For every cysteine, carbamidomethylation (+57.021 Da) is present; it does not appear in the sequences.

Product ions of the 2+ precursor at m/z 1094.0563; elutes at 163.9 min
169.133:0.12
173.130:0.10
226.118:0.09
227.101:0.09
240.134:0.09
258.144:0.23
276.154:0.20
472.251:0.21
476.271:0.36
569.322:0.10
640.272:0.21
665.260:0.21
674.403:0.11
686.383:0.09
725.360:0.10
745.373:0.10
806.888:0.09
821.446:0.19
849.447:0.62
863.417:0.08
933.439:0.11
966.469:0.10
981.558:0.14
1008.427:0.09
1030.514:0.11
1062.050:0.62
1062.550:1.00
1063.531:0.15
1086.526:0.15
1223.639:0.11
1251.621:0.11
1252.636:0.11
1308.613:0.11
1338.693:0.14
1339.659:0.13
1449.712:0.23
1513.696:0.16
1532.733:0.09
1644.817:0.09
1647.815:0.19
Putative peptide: VRTDITYPTGFM(ox)DVVSIEK
Probability: 99%
Lower-ranked matches: none
Modifications: oxidation on M12 | Chemical formula: C97H155N23O32S | Calculated monoisotopic mass: 2186.0929 Da | Mass error: +2.3 ppm | Explained intensity: 62% | Bonds covered: 9 of 18 | Protein: Small ribosomal subunit protein eS4 (rps4x, Q642H9) | Species: Danio rerio | Order not fixed by the main ion series: V1-R2, T3-D4, I5-T6, P8-F11, M12-D13, S16-I17, E18-K19
Assigned peaks: y2-H2O (258.144), y2 (276.154), b4 (472.251), y4 (476.271), internal PTGFM(ox)D (665.260), y6 (674.403), b6 (686.383), b14++ (806.888), a7 (821.446), b7 (849.447), y17++ (966.469), b9-NH3 (1030.514), prec-CH4SO++ (1062.050), prec-CH4SO++ M+1 (1062.550), a11 (1223.639), b11 (1251.621), b13 (1513.696)

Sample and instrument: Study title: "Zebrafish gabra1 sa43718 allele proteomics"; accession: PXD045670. Sample source (organism): Danio rerio. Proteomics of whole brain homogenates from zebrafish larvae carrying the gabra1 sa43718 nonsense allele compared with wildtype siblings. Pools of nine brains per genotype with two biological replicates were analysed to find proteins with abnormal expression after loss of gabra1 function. Sample details: material: whole brain homogenate. Enzyme: trypsin. The instrument was Q Exactive.